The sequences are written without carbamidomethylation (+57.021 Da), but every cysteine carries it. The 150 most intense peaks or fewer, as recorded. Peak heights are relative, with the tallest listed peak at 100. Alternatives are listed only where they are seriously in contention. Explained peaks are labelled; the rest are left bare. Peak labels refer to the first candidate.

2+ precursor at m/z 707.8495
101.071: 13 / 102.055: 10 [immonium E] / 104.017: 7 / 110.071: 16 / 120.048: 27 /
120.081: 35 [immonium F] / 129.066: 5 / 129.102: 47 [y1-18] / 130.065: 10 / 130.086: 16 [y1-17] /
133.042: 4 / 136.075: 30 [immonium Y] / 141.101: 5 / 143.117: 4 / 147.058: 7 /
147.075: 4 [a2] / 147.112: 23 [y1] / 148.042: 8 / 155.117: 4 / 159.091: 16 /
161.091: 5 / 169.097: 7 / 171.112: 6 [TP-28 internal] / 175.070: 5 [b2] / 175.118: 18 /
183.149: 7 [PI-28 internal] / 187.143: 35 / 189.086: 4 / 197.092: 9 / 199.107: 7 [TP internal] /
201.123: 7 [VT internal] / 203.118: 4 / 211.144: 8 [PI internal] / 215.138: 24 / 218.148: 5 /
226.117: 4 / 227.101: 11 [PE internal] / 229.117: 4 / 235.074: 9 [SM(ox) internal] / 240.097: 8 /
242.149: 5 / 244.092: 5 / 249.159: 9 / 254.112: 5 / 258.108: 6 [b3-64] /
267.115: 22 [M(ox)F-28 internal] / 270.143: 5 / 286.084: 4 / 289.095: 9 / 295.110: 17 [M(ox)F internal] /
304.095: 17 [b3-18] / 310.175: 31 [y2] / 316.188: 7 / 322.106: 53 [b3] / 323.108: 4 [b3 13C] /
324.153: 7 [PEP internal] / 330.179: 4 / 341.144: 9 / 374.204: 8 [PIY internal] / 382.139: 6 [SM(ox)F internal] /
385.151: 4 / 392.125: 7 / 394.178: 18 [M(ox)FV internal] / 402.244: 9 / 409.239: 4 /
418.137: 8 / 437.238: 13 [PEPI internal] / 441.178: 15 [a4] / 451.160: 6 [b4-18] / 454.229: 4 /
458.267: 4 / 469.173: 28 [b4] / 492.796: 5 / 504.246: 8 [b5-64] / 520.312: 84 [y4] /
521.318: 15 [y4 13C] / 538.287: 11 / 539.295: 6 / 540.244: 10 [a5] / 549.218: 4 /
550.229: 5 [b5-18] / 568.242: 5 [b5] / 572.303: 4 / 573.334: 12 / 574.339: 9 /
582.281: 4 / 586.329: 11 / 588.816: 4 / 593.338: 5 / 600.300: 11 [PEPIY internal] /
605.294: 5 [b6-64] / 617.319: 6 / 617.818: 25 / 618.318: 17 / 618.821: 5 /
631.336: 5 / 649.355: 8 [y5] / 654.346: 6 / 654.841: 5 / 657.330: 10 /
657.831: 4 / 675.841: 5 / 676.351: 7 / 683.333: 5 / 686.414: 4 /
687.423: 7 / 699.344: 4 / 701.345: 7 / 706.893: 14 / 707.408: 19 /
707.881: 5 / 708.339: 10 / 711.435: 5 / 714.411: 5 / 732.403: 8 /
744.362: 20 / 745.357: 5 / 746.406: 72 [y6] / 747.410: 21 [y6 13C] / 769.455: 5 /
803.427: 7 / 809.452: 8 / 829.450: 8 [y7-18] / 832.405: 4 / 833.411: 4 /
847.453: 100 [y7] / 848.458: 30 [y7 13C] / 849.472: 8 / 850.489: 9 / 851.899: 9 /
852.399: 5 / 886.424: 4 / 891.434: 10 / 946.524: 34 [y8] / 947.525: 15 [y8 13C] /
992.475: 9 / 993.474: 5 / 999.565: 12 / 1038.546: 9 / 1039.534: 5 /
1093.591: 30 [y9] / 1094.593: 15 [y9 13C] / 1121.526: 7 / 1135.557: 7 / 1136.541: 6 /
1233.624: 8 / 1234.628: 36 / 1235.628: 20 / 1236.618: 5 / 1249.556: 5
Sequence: SSM(ox)FVTPEPIYK
How sure: firm
Elemental formula: C65H99N13O20S
Calculated monoisotopic mass: 1413.6850 Da
Matched intensity: 53%
Backbone bonds with an ion: 9 of 11
Order not fixed by the main ion series: P9-I10

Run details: Sample species: Homo sapiens. The sample: material: ejaculated spermatozoa. The technique used to fragment the peptides was HCD.